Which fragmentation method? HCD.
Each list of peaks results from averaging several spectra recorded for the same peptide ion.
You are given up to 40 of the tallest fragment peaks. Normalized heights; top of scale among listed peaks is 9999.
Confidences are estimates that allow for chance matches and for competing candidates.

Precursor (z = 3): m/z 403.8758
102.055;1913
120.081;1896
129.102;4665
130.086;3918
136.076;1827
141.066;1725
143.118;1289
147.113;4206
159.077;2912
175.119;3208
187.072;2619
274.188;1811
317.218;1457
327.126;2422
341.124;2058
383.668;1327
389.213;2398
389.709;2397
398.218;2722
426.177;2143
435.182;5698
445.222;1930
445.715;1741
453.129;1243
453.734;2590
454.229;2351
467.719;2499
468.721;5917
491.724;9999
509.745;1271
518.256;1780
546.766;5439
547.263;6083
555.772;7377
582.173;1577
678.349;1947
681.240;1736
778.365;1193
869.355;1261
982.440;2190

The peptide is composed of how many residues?
Residues: 11.

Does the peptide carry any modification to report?
Yes, it carries a potassium ion in place of a proton on E6.

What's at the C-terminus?
Lysine, i.e. K.

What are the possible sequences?
VGEEVEIVGIK and a potassium ion in place of a proton (+37.956 Da), position not fixed by the fragments 99%

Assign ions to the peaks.
102.055	imm E
129.102	a2
130.086	y1-NH3
147.113	y1
159.077	int(GE-CO)
187.072	int(GE)
317.218	y3
389.213	y7-H2O++
389.709	y7-NH3++
398.218	y7++
453.734	y8-H2O++
454.229	y8-NH3++
518.256	y9-H2O++
546.766	y10-H2O++
547.263	y10-NH3++
555.772	y10++
678.349	y6-H2O
681.240	b6

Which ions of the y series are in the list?
y1, y3, y7 and y10.